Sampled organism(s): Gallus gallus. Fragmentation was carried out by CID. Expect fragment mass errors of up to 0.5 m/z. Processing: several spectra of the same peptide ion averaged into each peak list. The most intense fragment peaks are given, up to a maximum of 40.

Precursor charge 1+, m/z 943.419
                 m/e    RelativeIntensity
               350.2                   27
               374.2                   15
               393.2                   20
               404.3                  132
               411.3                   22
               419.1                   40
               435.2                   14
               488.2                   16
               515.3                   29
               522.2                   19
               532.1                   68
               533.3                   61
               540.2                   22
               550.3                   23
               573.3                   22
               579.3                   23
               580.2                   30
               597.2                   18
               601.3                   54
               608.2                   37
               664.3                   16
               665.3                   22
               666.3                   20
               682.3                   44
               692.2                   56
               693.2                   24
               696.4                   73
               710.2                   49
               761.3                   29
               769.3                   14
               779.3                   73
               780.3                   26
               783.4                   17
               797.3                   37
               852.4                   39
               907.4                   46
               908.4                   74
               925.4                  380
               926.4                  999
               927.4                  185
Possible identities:
* C(cam)SYEGLSK (0.99)
Modified residues: carbamidomethylation on C1
Formula: C39H62N10O15S
Monoisotopic mass: 942.4117 Da
Share of listed intensity explained: 58%
Backbone bonds with an ion: 2 of 7
Order not shown by the fragments: C1-S2, Y3-E4, G5-K8
Peak identities: 404.3 y4, 696.4 y6, 779.3 b7-H2O, 780.3 b7-H2O 13C, 925.4 prec-H2O, 926.4 prec-NH3